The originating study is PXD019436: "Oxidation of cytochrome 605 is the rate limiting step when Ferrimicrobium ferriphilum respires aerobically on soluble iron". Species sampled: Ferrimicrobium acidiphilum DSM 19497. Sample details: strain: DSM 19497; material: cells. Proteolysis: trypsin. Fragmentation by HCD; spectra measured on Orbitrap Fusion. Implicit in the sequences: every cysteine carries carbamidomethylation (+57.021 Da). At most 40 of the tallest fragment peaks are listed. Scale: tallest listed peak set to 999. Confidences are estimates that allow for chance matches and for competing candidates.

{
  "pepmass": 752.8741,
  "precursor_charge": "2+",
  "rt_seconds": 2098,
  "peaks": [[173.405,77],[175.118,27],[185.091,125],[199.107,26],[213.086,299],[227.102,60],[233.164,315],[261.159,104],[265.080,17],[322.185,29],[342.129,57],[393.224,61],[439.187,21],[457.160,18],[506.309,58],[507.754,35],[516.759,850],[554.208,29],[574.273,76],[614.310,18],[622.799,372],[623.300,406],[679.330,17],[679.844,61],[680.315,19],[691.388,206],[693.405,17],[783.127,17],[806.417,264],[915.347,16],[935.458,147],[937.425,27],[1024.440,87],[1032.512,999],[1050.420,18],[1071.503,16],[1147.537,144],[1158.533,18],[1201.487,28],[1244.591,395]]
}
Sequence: FLPDPEDGQLAFR
Chance of being right: 99%
Modifications: none | Calculated monoisotopic mass: 1503.7358 Da | Cleavages seen: 10 of 12 | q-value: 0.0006 | Protein: TIGR04255 family protein (FEAC_19840, A0A0D8FTJ7) | Protein positions: 181-193 | Organism: Ferrimicrobium acidiphilum | Precursor neutral mass: 1503.734 Da | Stretches of unproven order: F1-L2, G8-Q9
Fragment ions: 175.12: y1, 185.09: int PD-CO, 199.11: int PE-CO, 213.09: int PD, 227.10: int PE, 233.16: a2, 261.16: b2, 322.19: y2, 342.13: int DPE, 393.22: y3, 506.31: y4, 507.75: y9-H2O++, 516.76: y9++, 554.21: int PDPED, 574.27: y10++, 622.80: y11++, 623.30: y11++ isotope, 691.39: y6, 806.42: y7, 935.46: y8, 1032.51: y9, 1147.54: y10, 1244.59: y11